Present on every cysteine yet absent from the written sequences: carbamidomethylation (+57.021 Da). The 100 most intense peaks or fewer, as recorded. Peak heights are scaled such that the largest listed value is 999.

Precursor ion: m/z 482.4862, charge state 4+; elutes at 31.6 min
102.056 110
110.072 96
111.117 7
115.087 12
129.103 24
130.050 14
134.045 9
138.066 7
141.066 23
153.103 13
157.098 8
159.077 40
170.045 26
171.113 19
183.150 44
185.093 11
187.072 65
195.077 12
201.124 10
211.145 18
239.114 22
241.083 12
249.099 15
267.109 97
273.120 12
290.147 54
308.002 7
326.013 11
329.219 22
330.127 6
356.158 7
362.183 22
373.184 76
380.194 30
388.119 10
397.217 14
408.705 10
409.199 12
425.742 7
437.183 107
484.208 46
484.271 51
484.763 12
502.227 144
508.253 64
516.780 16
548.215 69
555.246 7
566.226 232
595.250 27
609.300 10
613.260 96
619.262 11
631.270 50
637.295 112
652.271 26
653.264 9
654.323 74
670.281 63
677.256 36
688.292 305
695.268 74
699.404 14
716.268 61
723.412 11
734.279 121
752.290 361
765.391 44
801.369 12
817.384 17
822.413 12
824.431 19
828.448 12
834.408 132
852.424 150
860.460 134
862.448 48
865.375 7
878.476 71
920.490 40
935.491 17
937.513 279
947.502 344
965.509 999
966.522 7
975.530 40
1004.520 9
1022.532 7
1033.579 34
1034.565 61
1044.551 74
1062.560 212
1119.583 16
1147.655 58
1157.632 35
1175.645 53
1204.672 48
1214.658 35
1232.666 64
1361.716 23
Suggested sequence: HELQEKLSPLGEEM(ox)RD
Reliability: 99%
Modifications: oxidation on M14 | Elemental formula: C80H131N23O30S | Monoisotopic mass: 1925.9153 Da | Bond coverage: 14 of 15 | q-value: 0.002 | Protein: Apolipoprotein A-I (APOA1, P02647) | Protein positions: 159-174 | Observed mass: 1925.916 Da | Order taken from the database: H1-E2
Fragment matches:
965.509 b8
752.290 y6
947.502 b8-18
688.292 y6-64
937.513 a8
566.226 y4
1062.560 b9
502.227 y4-64
860.460 b7-18
734.279 y6-18
637.295 b5
102.056 E immonium
437.183 y3
267.109 b2
110.072 H immonium
373.184 y3-64
695.268 y5
1044.551 b9-18
878.476 b7
548.215 y4-18
187.072 int. GE
1232.666 b11
508.253 b4
1034.565 a9
1147.655 a10
290.147 y2
1175.645 b10
631.270 y5-64
1204.672 a11
183.150 int. PL-28
765.391 b6
159.077 int. GE-28
677.256 y5-18
1214.658 b11-18
1157.632 b10-18
380.194 b3
1361.716 b12
329.219 int. KLS
239.114 a2
362.183 b3-18
171.113 int. LG
211.145 int. PL
249.099 b2-18
273.120 y2-17
185.093 int. SP
609.300 a5
201.124 int. LS
134.045 y1
157.098 int. SP-28
865.375 y7

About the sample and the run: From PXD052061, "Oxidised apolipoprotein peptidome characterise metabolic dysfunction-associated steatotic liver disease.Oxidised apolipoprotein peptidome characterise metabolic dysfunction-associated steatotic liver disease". This one is from Homo sapiens. Recorded for this sample: material: serum. No protease digestion was performed before the peptides were measured. Instrument of acquisition: Q Exactive.